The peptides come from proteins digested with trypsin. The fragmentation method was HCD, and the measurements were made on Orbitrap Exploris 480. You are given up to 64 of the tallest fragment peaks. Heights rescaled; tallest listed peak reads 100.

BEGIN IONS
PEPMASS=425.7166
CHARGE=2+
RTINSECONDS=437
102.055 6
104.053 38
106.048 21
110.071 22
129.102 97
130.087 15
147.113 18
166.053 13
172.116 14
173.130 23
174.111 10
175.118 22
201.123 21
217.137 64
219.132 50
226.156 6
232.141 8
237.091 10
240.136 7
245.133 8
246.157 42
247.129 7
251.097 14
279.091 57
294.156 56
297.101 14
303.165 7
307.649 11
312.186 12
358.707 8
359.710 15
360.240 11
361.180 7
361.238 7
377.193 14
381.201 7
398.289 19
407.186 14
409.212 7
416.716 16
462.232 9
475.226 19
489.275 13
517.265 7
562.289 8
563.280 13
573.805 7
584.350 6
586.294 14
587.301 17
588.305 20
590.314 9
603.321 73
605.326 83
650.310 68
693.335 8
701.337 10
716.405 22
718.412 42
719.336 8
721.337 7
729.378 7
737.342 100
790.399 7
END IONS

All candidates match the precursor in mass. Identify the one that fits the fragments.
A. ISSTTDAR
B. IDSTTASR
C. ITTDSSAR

Which one? A, ISSTTDAR. Matching b and y ions: 8 for A, 2 for B and 3 for C.

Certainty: 99%
Matched peaks: 173.130 = a2; 175.118 = y1; 201.123 = b2; 246.157 = y2; 361.180 = y3; 416.716 = prec-H2O++; 462.232 = y4; 563.280 = y5; 650.310 = y6; 719.336 = y7-H2O; 737.342 = y7
Likely interfering peptide: MLNEGRK, charge 2, m/z 424.23; its peaks: 147.113 = y1; 245.133 = b2; 489.275 = y4; 603.321 = y5; 701.337 = b6; 716.405 = y6